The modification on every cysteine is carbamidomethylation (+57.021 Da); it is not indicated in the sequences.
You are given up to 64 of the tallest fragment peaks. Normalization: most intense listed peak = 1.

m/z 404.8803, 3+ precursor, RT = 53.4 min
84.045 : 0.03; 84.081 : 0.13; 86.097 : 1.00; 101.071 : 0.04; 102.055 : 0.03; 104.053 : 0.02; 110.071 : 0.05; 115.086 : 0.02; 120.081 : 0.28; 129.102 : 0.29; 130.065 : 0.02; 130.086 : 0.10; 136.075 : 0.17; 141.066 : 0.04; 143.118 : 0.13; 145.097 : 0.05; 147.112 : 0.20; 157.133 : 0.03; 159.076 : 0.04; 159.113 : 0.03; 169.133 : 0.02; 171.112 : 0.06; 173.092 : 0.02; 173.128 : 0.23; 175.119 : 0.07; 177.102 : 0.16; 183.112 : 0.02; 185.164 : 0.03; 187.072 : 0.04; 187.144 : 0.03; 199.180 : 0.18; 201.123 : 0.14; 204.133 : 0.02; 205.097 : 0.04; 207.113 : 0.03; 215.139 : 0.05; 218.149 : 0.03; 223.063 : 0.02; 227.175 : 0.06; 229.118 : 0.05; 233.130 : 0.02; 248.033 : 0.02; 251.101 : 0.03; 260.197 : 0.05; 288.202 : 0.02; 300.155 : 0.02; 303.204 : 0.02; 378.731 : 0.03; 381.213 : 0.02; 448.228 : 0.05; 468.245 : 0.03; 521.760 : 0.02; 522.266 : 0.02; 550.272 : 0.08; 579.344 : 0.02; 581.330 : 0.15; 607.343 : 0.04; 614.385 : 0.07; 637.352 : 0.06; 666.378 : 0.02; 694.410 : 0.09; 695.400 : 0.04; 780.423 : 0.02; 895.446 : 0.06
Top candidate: IGFDNDKYLK
Assignment confidence: 0.99
Alternatives: n/a
PTMs: none
Molecular formula: C56H85N13O17
Calculated mass: 1211.6186 Da
Precursor mass error: +0.4 ppm
Share of listed intensity explained: 58%
Bonds covered: 7 of 9
Explained peaks: 84.08 imm K-NH3; 86.10 imm L/I; 120.08 imm F; 129.10 y1-H2O; 130.09 y1-NH3; 136.08 imm Y; 143.12 a2; 147.11 y1; 171.11 b2; 177.10 int. GF-CO; 205.10 int. GF; 260.20 y2; 448.23 y7++; 521.76 y8++; 522.27 y8++ isotope; 550.27 y9++; 666.38 y5; 780.42 y6; 895.45 y7

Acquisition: Peptides were generated by digestion with trypsin.